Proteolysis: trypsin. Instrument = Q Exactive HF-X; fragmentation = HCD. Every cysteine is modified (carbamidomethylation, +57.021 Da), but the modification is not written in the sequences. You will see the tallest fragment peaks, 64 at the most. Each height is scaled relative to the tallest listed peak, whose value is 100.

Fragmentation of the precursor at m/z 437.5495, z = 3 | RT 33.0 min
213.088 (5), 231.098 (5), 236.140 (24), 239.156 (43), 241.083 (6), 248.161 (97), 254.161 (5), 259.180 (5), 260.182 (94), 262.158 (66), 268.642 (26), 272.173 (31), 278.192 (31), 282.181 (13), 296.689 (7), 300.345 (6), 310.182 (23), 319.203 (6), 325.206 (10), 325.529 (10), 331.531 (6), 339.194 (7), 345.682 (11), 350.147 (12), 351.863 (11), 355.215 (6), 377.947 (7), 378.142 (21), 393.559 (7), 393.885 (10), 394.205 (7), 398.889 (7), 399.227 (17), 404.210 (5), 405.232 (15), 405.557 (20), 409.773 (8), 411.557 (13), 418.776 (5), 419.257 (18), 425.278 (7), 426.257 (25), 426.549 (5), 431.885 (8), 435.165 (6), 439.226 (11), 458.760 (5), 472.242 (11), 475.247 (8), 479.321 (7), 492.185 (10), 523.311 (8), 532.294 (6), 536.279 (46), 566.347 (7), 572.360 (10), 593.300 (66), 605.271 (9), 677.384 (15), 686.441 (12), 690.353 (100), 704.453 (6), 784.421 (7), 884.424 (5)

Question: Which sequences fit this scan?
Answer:
1. R[Label:13C(6)]PPS[Phospho]PPGPEER[Label:13C(6)] - 99%

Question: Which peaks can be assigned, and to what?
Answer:
  260.182 b2
  262.158 b5-H3PO4²⁺
  268.642 y4²⁺
  310.182 y2
  339.194 b7-H3PO4²⁺
  345.682 y6²⁺
  394.205 y7²⁺
  426.257 b4-H3PO4
  439.226 y3
  523.311 b5-H3PO4
  536.279 y4
  593.300 y5
  677.384 b7-H3PO4
  690.353 y6

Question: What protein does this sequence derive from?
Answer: Capping protein-inhibiting regulator of actin dynamics (CRACD, Q6ZU35), residues 1014 to 1024.